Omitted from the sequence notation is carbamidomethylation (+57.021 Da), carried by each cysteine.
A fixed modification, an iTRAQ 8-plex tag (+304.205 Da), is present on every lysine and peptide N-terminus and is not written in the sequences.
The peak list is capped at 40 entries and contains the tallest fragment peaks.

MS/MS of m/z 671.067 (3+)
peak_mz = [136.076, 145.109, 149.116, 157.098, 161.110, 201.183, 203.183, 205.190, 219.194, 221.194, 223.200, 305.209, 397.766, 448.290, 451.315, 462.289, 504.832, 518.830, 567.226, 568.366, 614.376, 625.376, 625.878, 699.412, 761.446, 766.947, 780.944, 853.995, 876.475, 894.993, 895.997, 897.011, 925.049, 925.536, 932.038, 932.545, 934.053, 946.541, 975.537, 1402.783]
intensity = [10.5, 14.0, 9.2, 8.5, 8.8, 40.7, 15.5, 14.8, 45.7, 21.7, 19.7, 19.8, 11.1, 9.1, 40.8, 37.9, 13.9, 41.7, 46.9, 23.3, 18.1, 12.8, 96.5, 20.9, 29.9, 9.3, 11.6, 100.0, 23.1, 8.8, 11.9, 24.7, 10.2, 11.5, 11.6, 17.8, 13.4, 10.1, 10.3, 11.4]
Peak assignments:
ion	m/z
y1	451.315
y2	614.376
y3	761.446
y4	876.475
y5	975.537
b2(2+)	397.766
b3(2+)	462.289
b4(2+)	518.830
b5(2+)	568.366
b6(2+)	625.878
b7(2+)	699.412
b8(2+)	780.944
Y immonium	136.076
intact tag	305.209
Peptide: GKELVDFYK, secure
Protein: transketolase (PHATRDRAFT_29260, B7G5R3)
Residues: 654-662
Organism: Phaeodactylum tricornutum
Precursor neutral mass: 2010.179 Da

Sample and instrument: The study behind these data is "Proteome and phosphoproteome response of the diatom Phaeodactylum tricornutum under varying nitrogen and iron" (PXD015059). The specimen is from Phaeodactylum tricornutum. The enzyme used for digestion was trypsin. Source instrument: LTQ Orbitrap Velos.